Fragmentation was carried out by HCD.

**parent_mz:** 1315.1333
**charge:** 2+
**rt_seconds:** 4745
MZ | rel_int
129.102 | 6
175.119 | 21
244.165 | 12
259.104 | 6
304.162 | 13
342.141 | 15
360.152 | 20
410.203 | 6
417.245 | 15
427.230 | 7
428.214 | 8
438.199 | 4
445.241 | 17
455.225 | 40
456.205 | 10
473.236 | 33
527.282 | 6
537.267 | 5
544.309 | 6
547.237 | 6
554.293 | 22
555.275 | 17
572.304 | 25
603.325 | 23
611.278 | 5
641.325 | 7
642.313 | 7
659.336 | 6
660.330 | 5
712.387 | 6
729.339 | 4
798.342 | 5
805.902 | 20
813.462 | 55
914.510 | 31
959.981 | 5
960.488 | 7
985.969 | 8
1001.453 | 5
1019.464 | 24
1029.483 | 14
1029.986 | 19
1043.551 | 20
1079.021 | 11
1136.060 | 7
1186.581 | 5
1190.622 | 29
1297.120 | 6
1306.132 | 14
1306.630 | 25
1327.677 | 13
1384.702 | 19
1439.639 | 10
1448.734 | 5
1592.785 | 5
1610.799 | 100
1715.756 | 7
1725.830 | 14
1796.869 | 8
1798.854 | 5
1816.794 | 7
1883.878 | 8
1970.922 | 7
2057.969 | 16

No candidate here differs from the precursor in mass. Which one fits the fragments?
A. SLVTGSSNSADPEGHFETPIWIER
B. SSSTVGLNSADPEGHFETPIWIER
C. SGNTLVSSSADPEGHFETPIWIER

Answer: C
Ion types: b and y; matched: 19 for A, 19 for B and 29 for C.

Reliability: 99%
Marked peaks: y1 (175.119) | b3 (259.104) | y2 (304.162) | b4-H2O (342.141) | b4 (360.152) | y3 (417.245) | a5 (445.241) | b5-H2O (455.225) | b5-NH3 (456.205) | b5 (473.236) | a6 (544.309) | b6-H2O (554.293) | b6-NH3 (555.275) | b6 (572.304) | y4 (603.325) | b7-H2O (641.325) | b7-NH3 (642.313) | b7 (659.336) | b8-NH3 (729.339) | y13++ (805.902) | y6 (813.462) | y7 (914.510) | y17++ (985.969) | b11-H2O (1001.453) | b11 (1019.464) | y18++ (1029.483) | y18++ isotope (1029.986) | y8 (1043.551) | y19++ (1079.021) | y9 (1190.622) | prec-H2O++ (1306.132) | prec-H2O++ isotope (1306.630) | y10 (1327.677) | y11 (1384.702) | b15 (1439.639) | y13-H2O (1592.785) | y13 (1610.799) | b17 (1715.756) | y14 (1725.830) | y15 (1796.869) | b18 (1816.794) | y16 (1883.878) | y17 (1970.922) | y18 (2057.969)